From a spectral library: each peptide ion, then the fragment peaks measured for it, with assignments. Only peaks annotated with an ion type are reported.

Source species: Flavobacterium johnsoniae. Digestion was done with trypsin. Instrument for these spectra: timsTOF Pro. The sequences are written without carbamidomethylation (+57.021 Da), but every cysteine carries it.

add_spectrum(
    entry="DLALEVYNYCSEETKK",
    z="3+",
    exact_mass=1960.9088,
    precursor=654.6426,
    mass_to_charge=[229.118, 243.135, 300.155, 314.172, 413.243, 579.761, 721.372, 766.333, 881.402, 1044.457, 1141.480, 1158.509, 1321.581, 1420.641, 1549.685, 1662.767, 1733.809],
    rel_int=[99, 51, 91, 105, 107, 42, 78, 110, 178, 96, 65, 72, 223, 235, 329, 448, 999],
    ion=["b2", "int LE", "b3", "int ALE", "b4", "y9++", "y6", "y12-H2O++", "y7", "y8", "y9-NH3", "y9", "y10", "y11", "y12", "y13", "y14"]
)
Chance of being right: 99%

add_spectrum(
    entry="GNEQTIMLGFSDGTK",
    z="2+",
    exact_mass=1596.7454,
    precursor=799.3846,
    mass_to_charge=[301.110, 507.240, 625.287, 654.303, 711.330, 757.318, 824.416, 870.420, 955.455, 1068.553, 1169.599, 1279.620, 1297.652],
    rel_int=[89, 97, 347, 241, 999, 84, 657, 212, 980, 487, 261, 375, 269],
    ion=["b3", "y5", "b6-H2O", "y6", "y7", "b7-NH3", "y8", "b8-NH3", "y9", "y10", "y11", "y12-H2O", "y12"]
)
Chance of being right: 99%

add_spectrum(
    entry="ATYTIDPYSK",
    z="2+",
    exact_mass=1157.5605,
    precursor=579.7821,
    mass_to_charge=[419.193, 437.206, 476.252, 484.741, 493.232, 494.261, 609.279, 647.306, 722.372, 823.424, 986.488, 1069.530],
    rel_int=[89, 178, 171, 140, 186, 652, 230, 262, 595, 999, 200, 174],
    ion=["b4-H2O", "b4", "y4-H2O", "y8-H2O++", "int YTID", "y4", "y5", "b6-H2O", "y6", "y7", "y8", "y9-H2O"]
)
Chance of being right: 90%

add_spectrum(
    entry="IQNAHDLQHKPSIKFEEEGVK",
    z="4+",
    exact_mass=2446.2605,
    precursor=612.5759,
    mass_to_charge=[303.197, 356.189, 419.205, 432.245, 561.290, 590.326, 593.312, 608.317, 623.316, 674.356, 676.358, 679.318, 685.364, 792.391, 837.398, 920.450, 965.498, 1224.142, 1262.666, 1482.779, 1527.831, 1883.999, 2202.122, 2206.130, 2447.277],
    rel_int=[51, 67, 39, 34, 32, 67, 89, 118, 34, 72, 25, 92, 62, 26, 184, 54, 34, 116, 359, 55, 45, 43, 68, 563, 999],
    ion=["y3", "b3", "y7++", "y4", "y5", "y15+++", "b10++", "p-NH3++++", "y11-NH3++", "y17+++", "b12-H2O++", "b6", "b12++", "b7", "y7", "b8", "y8", "p++", "y11", "b13", "y13", "y16", "b19", "y19", "p"]
)
Chance of being right: 99%